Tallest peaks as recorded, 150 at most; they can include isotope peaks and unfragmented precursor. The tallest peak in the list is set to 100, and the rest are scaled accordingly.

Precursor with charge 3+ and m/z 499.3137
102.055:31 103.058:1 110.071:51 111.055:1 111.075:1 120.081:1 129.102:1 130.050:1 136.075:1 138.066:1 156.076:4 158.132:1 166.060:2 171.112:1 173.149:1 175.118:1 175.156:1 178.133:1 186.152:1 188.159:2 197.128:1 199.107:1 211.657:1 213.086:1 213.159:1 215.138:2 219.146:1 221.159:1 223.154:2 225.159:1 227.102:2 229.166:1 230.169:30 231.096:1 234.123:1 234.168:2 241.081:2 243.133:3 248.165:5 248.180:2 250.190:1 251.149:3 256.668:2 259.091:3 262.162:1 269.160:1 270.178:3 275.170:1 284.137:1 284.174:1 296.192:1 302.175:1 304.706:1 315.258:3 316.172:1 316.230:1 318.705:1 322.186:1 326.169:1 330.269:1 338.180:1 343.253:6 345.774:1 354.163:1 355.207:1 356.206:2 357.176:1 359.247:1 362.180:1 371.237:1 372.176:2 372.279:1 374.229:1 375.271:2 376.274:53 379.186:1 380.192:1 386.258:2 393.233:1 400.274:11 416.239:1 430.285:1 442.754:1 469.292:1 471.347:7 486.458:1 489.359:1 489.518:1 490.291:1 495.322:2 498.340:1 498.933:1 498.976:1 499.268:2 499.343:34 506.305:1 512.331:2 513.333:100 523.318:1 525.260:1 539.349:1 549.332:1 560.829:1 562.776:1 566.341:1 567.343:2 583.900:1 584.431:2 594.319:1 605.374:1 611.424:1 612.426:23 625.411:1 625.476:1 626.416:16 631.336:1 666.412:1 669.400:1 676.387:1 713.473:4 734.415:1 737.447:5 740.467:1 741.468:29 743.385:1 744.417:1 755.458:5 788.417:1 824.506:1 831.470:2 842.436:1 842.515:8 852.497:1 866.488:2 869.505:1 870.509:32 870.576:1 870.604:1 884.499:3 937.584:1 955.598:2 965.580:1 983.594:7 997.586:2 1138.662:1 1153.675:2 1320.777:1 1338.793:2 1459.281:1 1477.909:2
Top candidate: [TMT6plex]-IGVLEELHK[TMT6plex]
Confidence: 99%
Could also be: none
Formula: C63[13C]8H120N14[15N]2O18; Precursor error: +1.1 ppm; Bond coverage: 8 of 8; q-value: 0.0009; Protein: Uncharacterized protein (NEMVEDRAFT_v1g243534, A7S8C3); Observed mass: 1494.919 Da; Termini: one end was not made by the enzyme; Order not shown by the fragments: none
What each peak is:
ion	m/z
y_1	376.274
y_2	513.333
y_3	626.416
y_4	755.458
y_5	884.499
y_5++	442.754
y_6	997.586
y_8	1153.675
b_1	343.253
b_2	400.274
b_4	612.426
b_5	741.468
b_6	870.509
b_7	983.594
b_8++	560.829
y_1-NH3	359.247
y_2-H2O	495.322
y_4-H2O	737.447
y_5-H2O	866.488
y_6-H2O++	490.291
b_6-H2O	852.497
b_7-H2O	965.580
a_1	315.258
a_2	372.279
a_3	471.347
a_4	584.431
a_5	713.473
a_6	842.515
a_7	955.598
VL internal	213.159
LE-CO internal	215.138
LH-CO internal	223.154
EE-CO internal	231.096
EE-H2O internal	241.081
LE internal	243.133
LH internal	251.149
EE internal	259.091
GVL internal	270.178
LEE-H2O internal	354.163
ELH-H2O internal	362.180
LEE internal	372.176
ELH internal	380.192
immonium E	102.055
immonium H	110.071
intact tag	230.169
immonium E isotope	103.058
immonium H isotope	111.075

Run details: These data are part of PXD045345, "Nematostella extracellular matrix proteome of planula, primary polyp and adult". Species: Nematostella vectensis. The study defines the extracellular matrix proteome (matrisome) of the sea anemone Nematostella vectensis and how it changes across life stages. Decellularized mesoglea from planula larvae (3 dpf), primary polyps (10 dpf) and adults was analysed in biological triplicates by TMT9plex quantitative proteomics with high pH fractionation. Sample conditions: material: decellularized mesoglea (extracellular matrix). The proteins were cleaved with trypsin. Acquisition instrument: Q Exactive.